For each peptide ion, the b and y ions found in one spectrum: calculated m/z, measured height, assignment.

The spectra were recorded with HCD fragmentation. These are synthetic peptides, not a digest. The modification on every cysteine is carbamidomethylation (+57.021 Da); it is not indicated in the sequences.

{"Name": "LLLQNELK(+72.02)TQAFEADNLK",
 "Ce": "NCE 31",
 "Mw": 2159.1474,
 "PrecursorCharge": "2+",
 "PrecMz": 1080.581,
 "moz": [1136.56, 907.45, 227.18, 1336.67, 260.20, 689.35, 560.30, 1449.76, 1253.71, 1035.51, 1024.60, 711.40, 374.24, 563.33, 468.32, 147.11, 340.26, 824.49, 836.41],
 "ab": [100, 50, 44, 39, 38, 31, 18, 16, 14, 13, 11, 8, 7, 7, 6, 6, 6, 5, 5],
 "annotation": ["y10", "y8", "b2", "y11", "y2", "y6", "y5", "y12", "b10", "y9", "b8", "b6", "y3", "b9++", "b4", "y1", "b3", "b7", "y7"]}

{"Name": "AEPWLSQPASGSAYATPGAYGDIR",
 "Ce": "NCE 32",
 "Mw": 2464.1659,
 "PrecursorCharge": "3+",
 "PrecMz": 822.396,
 "moz": [848.43, 298.14, 288.20, 175.12, 751.37, 597.30, 949.47, 424.72, 1020.51, 812.39, 201.09, 1183.57, 694.35, 623.31, 1254.61, 484.22, 403.23, 460.25, 312.16, 980.48, 684.34, 1067.52, 1282.61, 1398.66, 827.40, 1516.71, 475.24, 1485.70],
 "ab": [100, 94, 83, 40, 30, 28, 27, 23, 14, 14, 11, 9, 9, 9, 6, 6, 6, 5, 5, 4, 4, 3, 2, 2, 2, 2, 2, 1],
 "annotation": ["y8", "b3", "y2", "y1", "y7", "b5", "y9", "y8++", "y10", "b7", "b2", "y11", "y6", "y5", "y12", "b4", "y3", "y4", "y5++", "b9", "b6", "b10", "b13", "y14", "y17++", "b15", "y9++", "y15"]}

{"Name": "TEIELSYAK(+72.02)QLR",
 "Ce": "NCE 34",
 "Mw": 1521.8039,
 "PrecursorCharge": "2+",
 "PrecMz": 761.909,
 "moz": [937.51, 231.10, 1050.59, 1179.64, 850.48, 687.41, 1292.72, 344.18, 175.12, 616.38, 473.22, 416.26, 288.20, 425.74, 1421.76],
 "ab": [100, 80, 67, 64, 42, 30, 27, 22, 17, 17, 16, 10, 8, 2, 1],
 "annotation": ["y7", "b2", "y8", "y9", "y6", "y5", "y10", "b3", "y1", "y4", "b4", "y3", "y2", "y6++", "y11"]}

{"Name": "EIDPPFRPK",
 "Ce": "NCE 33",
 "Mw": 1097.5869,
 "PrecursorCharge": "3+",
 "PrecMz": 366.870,
 "moz": [644.39, 322.70, 547.34, 371.22, 244.17, 400.27, 741.44, 147.11],
 "ab": [100, 29, 24, 23, 5, 4, 4, 4],
 "annotation": ["y5", "y5++", "y4", "y6++", "y2", "y3", "y6", "y1"]}

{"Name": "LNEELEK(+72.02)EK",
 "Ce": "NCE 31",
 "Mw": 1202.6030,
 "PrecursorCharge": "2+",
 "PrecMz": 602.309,
 "moz": [976.48, 718.40, 228.13, 847.44, 1090.53, 605.31, 476.27, 147.11, 276.16, 357.18, 486.22, 424.22, 728.35, 359.70],
 "ab": [100, 91, 90, 87, 71, 62, 56, 32, 28, 28, 11, 2, 1, 1],
 "annotation": ["y7", "y5", "b2", "y6", "y8", "y4", "y3", "y1", "y2", "b3", "b4", "y6++", "b6", "y5++"]}

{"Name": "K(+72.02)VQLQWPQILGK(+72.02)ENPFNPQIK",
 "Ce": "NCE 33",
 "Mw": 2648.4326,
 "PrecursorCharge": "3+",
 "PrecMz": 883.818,
 "moz": [485.31, 843.47, 855.47, 147.11, 428.25, 957.52, 1343.70, 669.39, 599.35, 300.19, 541.33, 1080.58, 260.20, 422.24],
 "ab": [100, 59, 51, 42, 35, 30, 29, 26, 25, 21, 18, 18, 18, 11],
 "annotation": ["y4", "y7", "b6", "y1", "b3", "y8", "y11", "b5", "y5", "b2", "b4", "b8", "y2", "y7++"]}

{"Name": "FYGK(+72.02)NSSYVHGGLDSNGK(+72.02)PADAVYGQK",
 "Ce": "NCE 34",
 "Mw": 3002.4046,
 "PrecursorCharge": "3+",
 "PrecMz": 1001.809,
 "moz": [948.48, 495.26, 332.19, 665.36, 311.14, 147.11, 780.39, 594.32, 275.17, 851.43, 368.16, 1855.82, 474.74, 1521.72, 1406.69],
 "ab": [100, 57, 22, 21, 17, 12, 11, 8, 8, 6, 6, 6, 6, 6, 5],
 "annotation": ["y9", "y4", "y3", "y6", "b2", "y1", "y7", "y5", "y2", "y8", "b3", "b17", "y9++", "y14", "y13"]}

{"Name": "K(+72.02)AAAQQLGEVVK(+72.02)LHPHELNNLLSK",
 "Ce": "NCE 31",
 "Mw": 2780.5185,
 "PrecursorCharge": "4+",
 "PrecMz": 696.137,
 "moz": [1000.05, 1164.64, 670.35, 542.29, 272.16, 414.23, 271.65, 857.98, 857.49, 234.14, 147.11, 807.95, 1056.59, 971.54, 347.23, 907.02, 335.68, 343.20, 582.82, 688.40, 572.32, 651.35, 684.38, 401.25, 707.89, 574.36, 420.73, 1068.57, 667.04, 494.28, 704.73, 969.50, 1301.70, 1047.57, 783.44, 1067.58, 571.99, 392.22, 809.45, 930.53, 1414.78, 472.26, 926.51, 460.31, 801.48, 840.46],
 "ab": [100, 82, 80, 56, 46, 44, 38, 37, 36, 31, 29, 28, 20, 20, 19, 18, 15, 14, 14, 14, 13, 13, 11, 10, 9, 9, 9, 9, 8, 8, 8, 7, 7, 7, 7, 6, 4, 4, 3, 2, 2, 1, 1, 1, 1, 1],
 "annotation": ["y17++", "y10", "b6", "b5", "b2", "b4", "b5++", "b15++", "y14++", "y2", "y1", "y13++", "y18++", "y16++", "y3", "y15++", "b6++", "b3", "y10++", "y6", "b15+++", "y11++", "b12++", "y7++", "y12++", "y5", "b8++", "b10", "y17+++", "b13+++", "y18+++", "b9", "y11", "b18++", "b7", "y9", "y14+++", "b7++", "b14++", "y8", "y12", "y12+++", "b16++", "y4", "y7", "b8"]}

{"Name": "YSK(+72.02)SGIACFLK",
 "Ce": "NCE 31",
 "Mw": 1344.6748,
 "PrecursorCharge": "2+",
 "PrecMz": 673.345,
 "moz": [147.11, 808.44, 407.27, 451.22, 251.10, 260.20, 538.25, 298.14, 319.67, 543.75, 591.81, 1199.58],
 "ab": [100, 53, 48, 42, 38, 24, 15, 12, 8, 4, 2, 1],
 "annotation": ["y1", "y7", "y3", "b3", "b2", "y2", "b4", "b5++", "y5++", "b9++", "y10++", "b10"]}

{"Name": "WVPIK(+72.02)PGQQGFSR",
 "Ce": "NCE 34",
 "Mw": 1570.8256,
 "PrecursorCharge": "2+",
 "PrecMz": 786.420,
 "moz": [876.43, 1286.69, 1076.55, 538.78, 643.85, 175.12, 438.72, 286.15, 1189.63, 779.38, 722.36, 466.24, 594.30, 693.38, 696.41, 262.15],
 "ab": [100, 41, 20, 12, 10, 8, 7, 6, 6, 4, 3, 2, 2, 1, 1, 1],
 "annotation": ["y8", "y11", "y9", "y9++", "y11++", "y1", "y8++", "b2", "y10", "y7", "y6", "y4", "y5", "y12++", "b5", "y2"]}

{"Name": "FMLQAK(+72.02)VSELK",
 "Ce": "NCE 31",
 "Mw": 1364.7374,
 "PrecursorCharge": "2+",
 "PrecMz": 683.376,
 "moz": [279.12, 846.49, 1087.64, 974.55, 147.11, 775.46, 260.20, 575.34, 476.27, 544.32, 392.20, 1218.68, 389.24, 591.30, 487.78, 1106.56, 791.41, 423.75, 388.23],
 "ab": [100, 81, 59, 52, 42, 35, 30, 24, 21, 15, 14, 8, 5, 5, 4, 3, 1, 1, 1],
 "annotation": ["b2", "y7", "y9", "y8", "y1", "y6", "y2", "y5", "y4", "y9++", "b3", "y10", "y3", "b5", "y8++", "b9", "b6", "y7++", "y6++"]}

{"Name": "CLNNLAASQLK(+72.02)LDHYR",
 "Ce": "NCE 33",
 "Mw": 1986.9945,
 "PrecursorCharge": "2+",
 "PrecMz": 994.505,
 "moz": [1373.72, 475.24, 1302.68, 1231.64, 338.18, 175.12, 703.35, 1016.55, 903.47, 1486.80, 1144.61, 590.27, 1600.84, 972.46, 1714.89],
 "ab": [100, 77, 76, 58, 46, 32, 26, 23, 22, 21, 15, 12, 10, 9, 9],
 "annotation": ["y11", "y3", "y10", "y9", "y2", "y1", "y5", "y7", "y6", "y12", "y8", "y4", "y13", "b9", "y14"]}

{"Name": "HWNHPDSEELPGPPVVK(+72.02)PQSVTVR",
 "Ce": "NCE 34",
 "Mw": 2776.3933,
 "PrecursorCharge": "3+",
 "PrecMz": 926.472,
 "moz": [786.45, 175.12, 1281.75, 689.91, 1245.53, 566.73, 1132.44, 1085.63, 986.56, 623.27, 575.25, 1532.88, 952.53, 700.30],
 "ab": [100, 80, 62, 60, 44, 38, 38, 34, 32, 32, 26, 24, 14, 10],
 "annotation": ["y7", "y1", "y11", "y12++", "b10", "b9++", "b9", "y9", "y8", "b10++", "b4", "y14", "y17++", "b12++"]}